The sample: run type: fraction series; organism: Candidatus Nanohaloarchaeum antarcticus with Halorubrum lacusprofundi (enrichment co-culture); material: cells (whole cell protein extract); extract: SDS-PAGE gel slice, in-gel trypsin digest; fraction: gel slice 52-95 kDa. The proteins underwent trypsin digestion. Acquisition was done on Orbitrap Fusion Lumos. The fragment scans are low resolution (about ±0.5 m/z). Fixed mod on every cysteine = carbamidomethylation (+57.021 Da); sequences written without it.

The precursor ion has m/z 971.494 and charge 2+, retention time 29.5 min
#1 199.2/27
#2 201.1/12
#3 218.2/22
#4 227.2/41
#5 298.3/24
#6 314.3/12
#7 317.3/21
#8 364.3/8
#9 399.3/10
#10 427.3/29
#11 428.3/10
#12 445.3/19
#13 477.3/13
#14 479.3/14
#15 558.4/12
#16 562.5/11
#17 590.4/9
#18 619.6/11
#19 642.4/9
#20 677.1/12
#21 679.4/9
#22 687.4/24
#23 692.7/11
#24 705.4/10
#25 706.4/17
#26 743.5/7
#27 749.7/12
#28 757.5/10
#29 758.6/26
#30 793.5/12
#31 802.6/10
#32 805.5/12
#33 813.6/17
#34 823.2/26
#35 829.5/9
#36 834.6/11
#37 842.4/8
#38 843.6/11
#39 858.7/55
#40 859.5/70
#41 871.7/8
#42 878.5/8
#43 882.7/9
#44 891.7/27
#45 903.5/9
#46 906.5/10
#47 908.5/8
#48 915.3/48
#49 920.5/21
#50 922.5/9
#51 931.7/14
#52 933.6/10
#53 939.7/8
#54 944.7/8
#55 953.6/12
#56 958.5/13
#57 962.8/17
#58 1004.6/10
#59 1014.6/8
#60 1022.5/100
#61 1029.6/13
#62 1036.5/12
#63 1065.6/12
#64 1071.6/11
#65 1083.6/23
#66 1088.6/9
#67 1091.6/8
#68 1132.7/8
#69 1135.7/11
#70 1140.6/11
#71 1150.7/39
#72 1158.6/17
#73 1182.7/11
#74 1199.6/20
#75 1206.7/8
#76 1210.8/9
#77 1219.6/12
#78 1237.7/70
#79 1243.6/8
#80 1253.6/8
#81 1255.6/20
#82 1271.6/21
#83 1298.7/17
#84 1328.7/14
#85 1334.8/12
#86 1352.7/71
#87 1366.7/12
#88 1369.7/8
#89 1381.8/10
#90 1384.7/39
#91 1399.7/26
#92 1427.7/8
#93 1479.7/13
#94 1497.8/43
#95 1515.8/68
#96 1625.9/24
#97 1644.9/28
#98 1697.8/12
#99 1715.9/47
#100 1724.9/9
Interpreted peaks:
  218.2 y2+ +AK
  317.3 y3+ +V
  445.3 y4+ +Q
  558.4 y5+ +I
  687.4 y6+ +E
  802.6 y7+ +D
  859.5 y8+ +G
  1022.5 y9+ +Y
  1150.7 y10+ +K
  1237.7 y11+ +S
  1352.7 y12+ +D
  677.1 y12++
  1515.8 y13+ +Y
  758.6 y13++
  1644.9 y14+ +E
  823.2 y14++
  1715.9 y15+ +A
  858.7 y15++
  915.3 y16++ +L
  227.2 b2+ +IL
  298.3 b3+ +A
  427.3 b4+ +E
  590.4 b5+ +Y
  705.4 b6+ +D
  920.5 b8+ +SK
  1083.6 b9+ +Y
  1140.6 b10+ +G
  1255.6 b11+ +D
  1384.7 b12+ +E
  1497.8 b13+ +I
  1625.9 b14+ +Q
  1724.9 b15+ +V
  842.4 y8-NH3+
  1132.7 y10-H2O+
  1219.6 y11-H2O+
  1334.8 y12-H2O+
  1697.8 y15-H2O+
  903.5 b8-NH3+
  1065.6 b9-H2O+
  1366.7 b12-H2O+
  1479.7 b13-H2O+
  199.2 a2+
  399.3 a4+
  962.8 parent-H2O++
Suggested sequence: ILAEYDSKYGDEIQVAK, probability 99%
Modifications: none | Calculated monoisotopic mass: 1940.9731 Da | Share of listed intensity explained: 65% | Bonds covered: 15 of 16 | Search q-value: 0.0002 | Neutral mass: 1940.973 Da